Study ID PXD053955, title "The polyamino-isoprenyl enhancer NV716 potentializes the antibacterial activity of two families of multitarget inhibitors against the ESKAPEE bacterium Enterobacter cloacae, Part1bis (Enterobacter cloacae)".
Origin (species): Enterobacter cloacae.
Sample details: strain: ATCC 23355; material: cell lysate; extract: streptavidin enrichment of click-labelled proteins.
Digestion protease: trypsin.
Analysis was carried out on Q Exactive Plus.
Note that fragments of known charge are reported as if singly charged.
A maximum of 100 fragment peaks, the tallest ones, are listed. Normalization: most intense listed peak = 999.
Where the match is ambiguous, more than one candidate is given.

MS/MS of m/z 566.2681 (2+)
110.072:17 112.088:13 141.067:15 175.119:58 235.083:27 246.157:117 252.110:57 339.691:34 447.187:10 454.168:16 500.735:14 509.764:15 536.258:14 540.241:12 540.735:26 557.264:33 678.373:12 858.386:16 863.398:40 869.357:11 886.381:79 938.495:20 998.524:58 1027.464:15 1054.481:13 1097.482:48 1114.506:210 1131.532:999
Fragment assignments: 110.07 H immonium, 112.09 R-NH3 immonium, 175.12 y1, 235.08 b2-NH3, 246.16 y2, 252.11 b2, 339.69 y5++, 454.17 b4, 500.74 y8-NH3++, 557.26 precursor-H2O++, 678.37 y5, 858.39 a7, 863.40 y7-NH3, 869.36 b7-NH3, 886.38 b7, 1131.53 precursor
Candidate sequences:
1) NHSDRFEAR 99%
Modified residues: none; Calculated monoisotopic mass: 1130.5217 Da; Protein's organism: Enterobacter cloacae; Measured neutral mass: 1130.522 Da; Stretches of unproven order: N1-H2, S3-D4, R5-E7